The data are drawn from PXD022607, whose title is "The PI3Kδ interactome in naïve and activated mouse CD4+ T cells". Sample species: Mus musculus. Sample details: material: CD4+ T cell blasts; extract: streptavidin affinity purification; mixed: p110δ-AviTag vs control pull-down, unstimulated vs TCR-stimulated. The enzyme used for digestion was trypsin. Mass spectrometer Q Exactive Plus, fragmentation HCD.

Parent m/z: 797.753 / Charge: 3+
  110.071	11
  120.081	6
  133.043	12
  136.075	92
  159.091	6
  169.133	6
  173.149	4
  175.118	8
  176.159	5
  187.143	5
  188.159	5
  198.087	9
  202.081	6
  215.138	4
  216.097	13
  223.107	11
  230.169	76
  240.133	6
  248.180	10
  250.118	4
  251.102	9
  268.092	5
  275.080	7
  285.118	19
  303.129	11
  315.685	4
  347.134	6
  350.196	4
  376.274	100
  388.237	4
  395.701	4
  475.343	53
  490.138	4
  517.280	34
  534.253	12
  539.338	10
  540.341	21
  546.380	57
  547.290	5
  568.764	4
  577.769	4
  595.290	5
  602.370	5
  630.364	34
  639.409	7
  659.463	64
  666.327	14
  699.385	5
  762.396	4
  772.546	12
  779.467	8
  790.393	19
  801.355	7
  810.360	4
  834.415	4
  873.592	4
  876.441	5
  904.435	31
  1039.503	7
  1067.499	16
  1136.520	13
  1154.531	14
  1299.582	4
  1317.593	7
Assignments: 376.274 = y1, 475.343 = y2, 546.380 = y3, 659.463 = y4, 772.546 = y5, 873.592 = y6, 388.237 = b2, 517.280 = b3, 630.364 = b4, 790.393 = b5, 904.435 = b6, 1067.499 = b7, 1154.531 = b8, 1317.593 = b9, 1136.520 = b8-H2O, 1299.582 = b9-H2O, 602.370 = a4, 762.396 = a5, 876.441 = a6, 1039.503 = a7, 187.143 = internal TI-CO, 198.087 = internal NT-H2O, 202.081 = internal SN, 215.138 = internal TI, 216.097 = internal NT, 223.107 = internal YS-CO, 251.102 = internal YS, 275.080 = internal C[Carbamidomethyl]N, 285.118 = internal SNT-H2O, 303.129 = internal SNT, 133.043 = imm(C(cam)), 136.075 = imm(Y), 230.169 = whole tag
Likeliest peptide: [TMT6plex]-GTEIC[Carbamidomethyl]NYSYSNTILAVK[TMT6plex]
Probability: 99%
PTMs: a TMT 6/10/11-plex tag on the N-terminus, carbamidomethylation on C5 and a TMT 6/10/11-plex tag on K17; Formula: C100[13C]8H173N23[15N]2O33S; Theoretical neutral mass: 2390.2557 Da; Cleavages seen: 14 of 16; Taxon: Mus musculus; Precursor neutral mass: 2390.237 Da